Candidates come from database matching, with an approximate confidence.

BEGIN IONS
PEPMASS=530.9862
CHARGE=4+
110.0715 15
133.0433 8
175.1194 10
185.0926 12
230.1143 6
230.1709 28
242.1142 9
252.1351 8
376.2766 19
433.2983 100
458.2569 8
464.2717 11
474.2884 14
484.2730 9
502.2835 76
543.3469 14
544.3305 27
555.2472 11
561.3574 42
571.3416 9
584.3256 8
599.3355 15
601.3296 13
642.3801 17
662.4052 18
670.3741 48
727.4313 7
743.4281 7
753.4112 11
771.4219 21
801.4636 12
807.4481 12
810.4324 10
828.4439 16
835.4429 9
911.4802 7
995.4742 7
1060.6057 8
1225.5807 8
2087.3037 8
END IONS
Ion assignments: 230.1709 [intact tag] | 110.0715 [immonium H] | 601.3296 [b3] | 807.4481 [a5] | 555.2472 [y4-CH4SO] | 464.2717 [b2] | 175.1194 [y1] | 835.4429 [b5] | 133.0433 [immonium C(cam)] | 1225.5807 [b8-H2O] | 995.4742 [b6]
Best hit: (+229.16)-AYHPHC(+57.02)FTC(+57.02)VM(+15.99)C(+57.02)HR (0.90)
Mods: a TMT 6/10/11-plex tag on the N-terminus, carbamidomethylation on C6, carbamidomethylation on C9, oxidation on M11 and carbamidomethylation on C12 | Elemental formula: C87[13C]4H134N27[15N]O23S4 | Calculated mass: 2119.9164 Da | Backbone bonds with an ion: 5 of 13 | Measured neutral mass: 2119.916 Da | Order not shown by the fragments: A1-Y2, P4-H5, F7-H13

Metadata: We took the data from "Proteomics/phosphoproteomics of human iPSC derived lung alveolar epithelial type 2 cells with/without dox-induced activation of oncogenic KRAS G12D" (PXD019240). The material is from Homo sapiens. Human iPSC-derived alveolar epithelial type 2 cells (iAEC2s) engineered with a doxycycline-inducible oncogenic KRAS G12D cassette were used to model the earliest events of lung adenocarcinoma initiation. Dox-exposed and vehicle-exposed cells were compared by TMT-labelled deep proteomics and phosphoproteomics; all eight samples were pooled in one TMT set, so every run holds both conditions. The sample: strain: iPSC line with NKX2-1 GFP and SFTPC tdTomato reporters; material: iPSC-derived alveolar epithelial type 2 cells; genotype: doxycycline-inducible KRAS G12D in AAVS1; extract: whole proteome; tmt mix: doxycycline vs vehicle. The enzyme used for digestion was trypsin. Spectra were acquired on Q Exactive HF-X. Multiply charged fragments may be listed at their singly charged m/z, since the data were charge-deconvoluted.